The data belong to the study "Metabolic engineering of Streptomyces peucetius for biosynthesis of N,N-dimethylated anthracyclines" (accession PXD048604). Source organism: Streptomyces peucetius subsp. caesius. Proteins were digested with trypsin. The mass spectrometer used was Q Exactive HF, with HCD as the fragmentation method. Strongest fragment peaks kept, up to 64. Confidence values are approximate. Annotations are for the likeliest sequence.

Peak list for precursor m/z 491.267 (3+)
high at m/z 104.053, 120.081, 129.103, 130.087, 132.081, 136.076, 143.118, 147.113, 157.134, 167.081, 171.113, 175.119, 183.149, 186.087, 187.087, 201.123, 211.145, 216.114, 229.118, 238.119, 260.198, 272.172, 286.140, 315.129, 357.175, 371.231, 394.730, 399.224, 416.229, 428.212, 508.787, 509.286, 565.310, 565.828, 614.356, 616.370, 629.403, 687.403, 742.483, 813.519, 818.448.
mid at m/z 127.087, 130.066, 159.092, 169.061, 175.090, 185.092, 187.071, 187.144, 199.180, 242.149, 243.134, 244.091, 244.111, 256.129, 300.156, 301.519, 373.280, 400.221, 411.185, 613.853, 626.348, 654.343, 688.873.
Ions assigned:
147.113  y1+ +K
260.198  y2+ +L
373.280  y3+ +L
187.144  y3++
616.370  y5+ +NE
687.403  y6+ +A
818.448  y7+ +M
229.118  b2+ +VE
286.140  b3+ +G
399.224  b4+ +L
654.343  b7+ +PSA
129.103  y1-H2O+
130.087  y1-NH3+
201.123  a2+
371.231  a4+
626.348  a7+
238.119  int(PSA-H2O)
256.129  int(PSA)
300.156  int(EGL)
315.129  int(ANE)
357.175  int(NEL)
428.212  int(ANEL)
104.053  immonium M
Interpretation: VEGLPSAMANELLK (confidence 99%)
Mods: none
Chemical formula: C64H110N16O21S
Theoretical neutral mass: 1470.7752 Da
Matched intensity: 39%
Backbone bonds with an ion: 9 of 13
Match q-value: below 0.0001
Residues the ladder does not order: V1-E2, P5-A7, N10-E11